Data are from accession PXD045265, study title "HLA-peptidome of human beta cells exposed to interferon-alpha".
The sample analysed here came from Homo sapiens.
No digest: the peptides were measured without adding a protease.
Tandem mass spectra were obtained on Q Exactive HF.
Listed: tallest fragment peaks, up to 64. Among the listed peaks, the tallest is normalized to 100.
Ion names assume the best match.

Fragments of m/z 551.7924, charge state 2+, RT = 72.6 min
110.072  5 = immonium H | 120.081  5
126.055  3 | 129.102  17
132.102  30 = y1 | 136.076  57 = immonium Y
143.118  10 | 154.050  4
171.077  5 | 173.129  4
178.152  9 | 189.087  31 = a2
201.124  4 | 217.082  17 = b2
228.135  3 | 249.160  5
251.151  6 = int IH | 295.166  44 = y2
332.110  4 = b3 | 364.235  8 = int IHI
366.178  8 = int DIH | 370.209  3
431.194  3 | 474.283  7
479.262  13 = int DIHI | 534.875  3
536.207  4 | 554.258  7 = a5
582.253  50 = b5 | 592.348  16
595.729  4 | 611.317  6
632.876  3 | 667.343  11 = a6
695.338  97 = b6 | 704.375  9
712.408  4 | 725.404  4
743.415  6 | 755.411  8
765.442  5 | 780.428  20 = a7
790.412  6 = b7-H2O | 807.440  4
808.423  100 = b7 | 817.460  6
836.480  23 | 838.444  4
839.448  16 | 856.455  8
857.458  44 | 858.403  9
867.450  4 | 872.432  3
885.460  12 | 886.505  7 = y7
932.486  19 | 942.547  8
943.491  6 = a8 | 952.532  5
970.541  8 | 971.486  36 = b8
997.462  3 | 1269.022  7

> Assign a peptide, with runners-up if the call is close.
SEDIHIIYI (high)

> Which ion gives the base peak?
That peak, m/z 808.423, is b7: the first 7 residues (SEDIHII), charge 1+.